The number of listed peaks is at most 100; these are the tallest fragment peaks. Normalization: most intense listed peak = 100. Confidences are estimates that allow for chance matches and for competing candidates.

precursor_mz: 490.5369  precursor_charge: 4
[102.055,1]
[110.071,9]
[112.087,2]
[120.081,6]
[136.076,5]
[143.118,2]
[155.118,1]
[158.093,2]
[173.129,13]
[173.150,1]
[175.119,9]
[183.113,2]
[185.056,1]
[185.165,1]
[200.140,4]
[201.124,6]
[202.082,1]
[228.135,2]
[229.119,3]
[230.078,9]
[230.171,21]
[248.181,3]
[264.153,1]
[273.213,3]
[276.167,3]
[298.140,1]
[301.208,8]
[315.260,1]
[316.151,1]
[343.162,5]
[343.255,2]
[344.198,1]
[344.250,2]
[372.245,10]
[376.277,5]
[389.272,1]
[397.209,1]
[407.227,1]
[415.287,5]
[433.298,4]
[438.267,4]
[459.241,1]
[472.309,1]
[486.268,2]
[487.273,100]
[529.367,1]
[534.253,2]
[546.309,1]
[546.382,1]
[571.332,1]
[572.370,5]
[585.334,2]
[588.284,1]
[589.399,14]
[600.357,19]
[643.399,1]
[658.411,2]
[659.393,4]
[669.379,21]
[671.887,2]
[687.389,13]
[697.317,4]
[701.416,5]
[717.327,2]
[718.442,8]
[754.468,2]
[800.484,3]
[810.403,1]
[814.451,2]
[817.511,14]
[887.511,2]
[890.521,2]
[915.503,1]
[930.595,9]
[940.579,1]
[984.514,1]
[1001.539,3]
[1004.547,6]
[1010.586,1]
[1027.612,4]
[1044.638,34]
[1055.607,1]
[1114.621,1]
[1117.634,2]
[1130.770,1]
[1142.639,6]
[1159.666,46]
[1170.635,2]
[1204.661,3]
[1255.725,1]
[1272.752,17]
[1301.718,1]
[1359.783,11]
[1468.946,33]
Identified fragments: y1 at 175.119 | y3 at 589.399 | y4 at 718.442 | y5 at 817.511 | y6 at 930.595 | y7 at 1044.638 | y8 at 1159.666 | y9 at 1272.752 | y10 at 1359.783 | b1 at 301.208 | b2 at 372.245 | b3 at 487.273 | b4 at 600.357 | b5 at 687.389 | b7 at 915.503 | y1-NH3 at 158.093 | y3-NH3 at 572.370 | y4-NH3 at 701.416 | y7-NH3 at 1027.612 | y8-H2O++ at 571.332 | y9-NH3 at 1255.725 | y10-NH3++ at 671.887 | b5-H2O at 669.379 | a1 at 273.213 | a2 at 344.250 | a5 at 659.393 | a7 at 887.511 | internal IS-CO at 173.129 | internal IS-H2O at 183.113 | internal NL-CO at 200.140 | internal IS at 201.124 | internal DN-CO at 202.082 | internal NL at 228.135 | internal DI at 229.119 | internal DN at 230.078 | internal DIS-H2O at 298.140 | internal DIS at 316.151 | internal LDN at 343.162 | internal GK(+229.16) at 415.287 | internal VEGK(+229.16) at 643.399 | imm E at 102.055 | imm R-NH3 at 112.087 | whole tag at 230.171
First choice: (+229.16)-AADISLDNLVEGK(+229.16)R, 0.99
Modified residues: a TMT 6/10/11-plex tag on the N-terminus and a TMT 6/10/11-plex tag on K13 | Molecular formula: C79[13C]8H149N21[15N]2O27 | Mass error: -0.9 ppm | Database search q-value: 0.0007 | Protein: TP53-binding protein 1 (TP53BP1, Q12888) | Order not shown by the fragments: G12-K13

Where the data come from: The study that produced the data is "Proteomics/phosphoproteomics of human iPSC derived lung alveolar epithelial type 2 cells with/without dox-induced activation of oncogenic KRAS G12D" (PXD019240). The sample originates from Homo sapiens. Conditions of this sample: strain: iPSC line with NKX2-1 GFP and SFTPC tdTomato reporters; material: iPSC-derived alveolar epithelial type 2 cells; genotype: doxycycline-inducible KRAS G12D in AAVS1; extract: whole proteome; tmt mix: doxycycline vs vehicle. Digestion was done with trypsin. Mass spectrometer used: Q Exactive HF-X. Note that fragments of known charge are reported as if singly charged.